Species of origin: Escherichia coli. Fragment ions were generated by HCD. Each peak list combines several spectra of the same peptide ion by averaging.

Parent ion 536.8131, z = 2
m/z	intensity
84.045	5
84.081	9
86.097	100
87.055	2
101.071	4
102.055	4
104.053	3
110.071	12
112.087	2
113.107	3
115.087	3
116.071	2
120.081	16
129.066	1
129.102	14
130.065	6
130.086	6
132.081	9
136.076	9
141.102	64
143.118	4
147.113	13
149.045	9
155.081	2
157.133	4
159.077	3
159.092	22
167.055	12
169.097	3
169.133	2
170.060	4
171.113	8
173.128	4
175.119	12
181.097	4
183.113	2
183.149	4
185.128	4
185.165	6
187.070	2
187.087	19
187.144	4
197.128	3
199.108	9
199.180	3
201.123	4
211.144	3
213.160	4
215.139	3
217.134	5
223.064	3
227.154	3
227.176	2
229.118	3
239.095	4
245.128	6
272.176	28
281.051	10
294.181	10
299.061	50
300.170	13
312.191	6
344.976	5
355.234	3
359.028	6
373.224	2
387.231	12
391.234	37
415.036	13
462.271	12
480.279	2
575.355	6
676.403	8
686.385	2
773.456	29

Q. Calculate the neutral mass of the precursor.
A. From (m/z − 1.00728) × 2 we get 1071.612 Da.

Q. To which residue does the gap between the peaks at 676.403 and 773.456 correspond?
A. The spacing comes out at 97.053. That corresponds to proline (P), residue mass 97.053.

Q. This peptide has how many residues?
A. Its length is 9 residues.

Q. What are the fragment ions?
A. 147.113 [y1], 294.181 [y2], 391.234 [y3], 462.271 [y4], 575.355 [y5], 676.403 [y6], 773.456 [y7], 387.231 [y7++], 300.170 [b2], 129.102 [y1-H2O], 130.086 [y1-NH3], 373.224 [y3-H2O], 272.176 [a2], 141.102 [internal AP-CO], 157.133 [internal IA-CO], 169.097 [internal AP], 171.113 [internal PT-CO], 181.097 [internal PT-H2O], 185.128 [internal IA], 187.144 [internal TI-CO], 197.128 [internal TI-H2O], 199.108 [internal PT], 215.139 [internal TI], 217.134 [internal PF-CO], 245.128 [internal PF], 312.191 [internal PTI], 480.279 [internal PTIAP], 84.081 [Imm-K-NH3], 86.097 [Imm-L/I], 120.081 [Imm-F], 159.092 [Imm-W]

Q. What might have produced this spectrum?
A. LWPTIAPFK
Match probability: 0.99
Other possibilities: nothing close

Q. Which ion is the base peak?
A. The identity of the m/z 86.097 peak is Imm-L/I: the immonium ion of leucine or isoleucine.

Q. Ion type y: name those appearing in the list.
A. y1, y2, y3, y4, y5, y6 and y7.

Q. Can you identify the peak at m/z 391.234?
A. The signal at m/z 391.234 is annotated y3: the last 3 residues (PFK), charge 1+.